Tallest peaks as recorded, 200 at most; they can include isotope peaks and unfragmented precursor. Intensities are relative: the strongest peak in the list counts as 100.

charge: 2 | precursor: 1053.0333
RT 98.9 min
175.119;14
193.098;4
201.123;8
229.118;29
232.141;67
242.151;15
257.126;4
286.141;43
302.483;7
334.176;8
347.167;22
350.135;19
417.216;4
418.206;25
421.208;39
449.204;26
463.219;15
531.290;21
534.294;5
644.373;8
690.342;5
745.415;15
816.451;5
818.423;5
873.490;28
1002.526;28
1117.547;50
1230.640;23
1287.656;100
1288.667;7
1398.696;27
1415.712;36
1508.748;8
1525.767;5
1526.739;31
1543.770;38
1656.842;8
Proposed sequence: VEGYIQQGIDEGATLLADGR
ID confidence: 99%
Modified residues: none
Elemental formula: C90H145N25O33
Monoisotopic mass: 2104.0437 Da
Share of listed intensity explained: 96%
Order not fixed by the main ion series: V1-E2
Peaks accounted for:
175.119 → y1
201.123 → a2
229.118 → b2
232.141 → y2
242.151 → int IQ
257.126 → int QQ
286.141 → b3
334.176 → int GYI
347.167 → y3
350.135 → int EGY
418.206 → y4
421.208 → a4
449.204 → b4
463.219 → int EGYI
531.290 → y5
644.373 → y6
690.342 → b6
745.415 → y7
816.451 → y8
873.490 → y9
1002.526 → y10
1117.547 → y11
1230.640 → y12
1287.656 → y13
1288.667 → y13 iso1
1398.696 → y14-NH3
1415.712 → y14
1525.767 → y15-H2O
1526.739 → y15-NH3
1543.770 → y15
1656.842 → y16

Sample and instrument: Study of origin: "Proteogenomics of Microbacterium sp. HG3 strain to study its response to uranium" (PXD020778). In terms of species, the sample is from Microbacterium sp. Conditions of this sample: strain: HG3. Digestion of the proteins employed trypsin. Acquisition instrument: Q Exactive HF.